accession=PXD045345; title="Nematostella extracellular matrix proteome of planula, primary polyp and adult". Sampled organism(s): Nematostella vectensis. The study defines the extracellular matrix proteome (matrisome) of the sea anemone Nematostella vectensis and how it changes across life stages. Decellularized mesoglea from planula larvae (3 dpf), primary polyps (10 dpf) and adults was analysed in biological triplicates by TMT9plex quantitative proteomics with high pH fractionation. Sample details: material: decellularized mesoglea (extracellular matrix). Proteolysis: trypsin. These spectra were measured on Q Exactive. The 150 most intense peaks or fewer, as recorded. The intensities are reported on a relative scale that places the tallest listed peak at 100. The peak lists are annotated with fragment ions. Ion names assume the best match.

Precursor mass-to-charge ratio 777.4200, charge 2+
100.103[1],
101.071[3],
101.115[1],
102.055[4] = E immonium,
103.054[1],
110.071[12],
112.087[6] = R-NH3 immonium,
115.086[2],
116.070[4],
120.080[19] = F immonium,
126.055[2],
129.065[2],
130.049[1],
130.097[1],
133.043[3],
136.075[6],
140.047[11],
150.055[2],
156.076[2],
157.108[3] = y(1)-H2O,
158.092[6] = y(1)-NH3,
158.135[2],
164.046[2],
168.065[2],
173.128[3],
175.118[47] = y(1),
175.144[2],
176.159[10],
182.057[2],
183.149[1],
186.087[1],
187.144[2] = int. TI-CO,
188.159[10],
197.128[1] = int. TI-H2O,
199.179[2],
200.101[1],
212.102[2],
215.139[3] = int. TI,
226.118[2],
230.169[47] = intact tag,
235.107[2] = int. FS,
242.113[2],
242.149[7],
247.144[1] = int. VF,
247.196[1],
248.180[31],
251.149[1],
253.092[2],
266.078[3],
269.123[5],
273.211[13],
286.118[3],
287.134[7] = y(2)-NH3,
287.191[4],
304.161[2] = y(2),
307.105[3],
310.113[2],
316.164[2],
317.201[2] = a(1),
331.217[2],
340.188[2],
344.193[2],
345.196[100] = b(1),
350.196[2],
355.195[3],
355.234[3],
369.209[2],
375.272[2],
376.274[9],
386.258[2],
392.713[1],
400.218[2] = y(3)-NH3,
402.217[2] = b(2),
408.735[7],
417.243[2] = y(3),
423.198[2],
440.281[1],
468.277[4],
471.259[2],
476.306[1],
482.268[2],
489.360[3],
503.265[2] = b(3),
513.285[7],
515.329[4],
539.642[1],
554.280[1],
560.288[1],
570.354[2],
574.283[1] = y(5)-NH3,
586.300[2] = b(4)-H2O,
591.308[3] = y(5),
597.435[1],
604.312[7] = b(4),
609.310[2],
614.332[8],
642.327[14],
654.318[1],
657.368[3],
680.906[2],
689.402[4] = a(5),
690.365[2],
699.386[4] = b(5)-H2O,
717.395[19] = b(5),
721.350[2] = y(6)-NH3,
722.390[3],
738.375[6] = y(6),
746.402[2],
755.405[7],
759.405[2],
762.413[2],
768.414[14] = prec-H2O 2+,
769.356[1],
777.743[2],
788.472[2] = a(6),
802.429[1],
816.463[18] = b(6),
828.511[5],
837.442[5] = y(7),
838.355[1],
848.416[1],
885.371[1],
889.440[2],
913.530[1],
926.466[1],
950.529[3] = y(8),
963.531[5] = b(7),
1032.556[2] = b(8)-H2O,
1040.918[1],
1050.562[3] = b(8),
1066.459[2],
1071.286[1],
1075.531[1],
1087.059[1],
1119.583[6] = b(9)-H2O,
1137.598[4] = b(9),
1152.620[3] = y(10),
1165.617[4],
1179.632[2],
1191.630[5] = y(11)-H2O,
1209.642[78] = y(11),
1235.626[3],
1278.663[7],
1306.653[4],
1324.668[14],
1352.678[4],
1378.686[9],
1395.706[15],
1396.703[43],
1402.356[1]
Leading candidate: (+229.16)-N(+0.98)GTTIVFSSIER
How sure: 0.99
Theoretical neutral mass: 1552.8300 Da
Precursor error: -2.9 ppm
Cleavages seen: 11 of 11
Protein: FACT complex subunit SSRP1 (NEMVEDRAFT_v1g110962, A7SAG6)
Protein positions: 391-402